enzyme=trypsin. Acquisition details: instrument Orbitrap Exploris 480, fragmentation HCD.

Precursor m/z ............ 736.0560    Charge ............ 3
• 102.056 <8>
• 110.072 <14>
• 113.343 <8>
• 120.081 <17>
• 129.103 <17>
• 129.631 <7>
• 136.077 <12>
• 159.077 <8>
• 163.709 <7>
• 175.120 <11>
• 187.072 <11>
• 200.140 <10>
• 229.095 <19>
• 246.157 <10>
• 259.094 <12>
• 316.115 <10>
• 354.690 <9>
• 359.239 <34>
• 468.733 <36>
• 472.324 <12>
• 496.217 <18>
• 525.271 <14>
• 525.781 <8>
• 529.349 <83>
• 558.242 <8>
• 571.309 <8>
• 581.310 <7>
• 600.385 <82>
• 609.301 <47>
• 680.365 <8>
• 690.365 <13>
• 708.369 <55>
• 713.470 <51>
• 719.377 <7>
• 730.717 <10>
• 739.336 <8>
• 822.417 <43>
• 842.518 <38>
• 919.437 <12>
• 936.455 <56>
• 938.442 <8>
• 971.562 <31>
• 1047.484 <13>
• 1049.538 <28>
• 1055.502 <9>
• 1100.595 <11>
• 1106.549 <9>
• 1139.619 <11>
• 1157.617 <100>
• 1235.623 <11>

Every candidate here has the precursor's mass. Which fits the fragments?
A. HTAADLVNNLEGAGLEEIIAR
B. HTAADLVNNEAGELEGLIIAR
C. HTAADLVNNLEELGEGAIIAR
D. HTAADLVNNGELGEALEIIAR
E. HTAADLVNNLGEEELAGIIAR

Answer: E (HTAADLVNNLGEEELAGIIAR). b and y ions with a match: 16 for A, 11 for B, 15 for C, 13 for D and 22 for E.

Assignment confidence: 0.99
Peak assignments:
immonium E	102.056
immonium H	110.072
internal-AD-CO	159.077
y1	175.120
internal-AD	187.072
internal-NN	229.095
y2	246.157
internal-EE	259.094
internal-GEE	316.115
b7(2+)	354.690
y3	359.239
b9(2+)	468.733
y4	472.324
b5	496.217
b10(2+)	525.271
y5	529.349
a6	581.310
y6	600.385
b6	609.301
b7-H2O	690.365
b7	708.369
y7	713.470
b8	822.417
y8	842.518
b9-NH3	919.437
b9	936.455
y9	971.562
b10	1049.538
y10	1100.595
b11	1106.549
y11-H2O	1139.619
y11	1157.617
b12	1235.623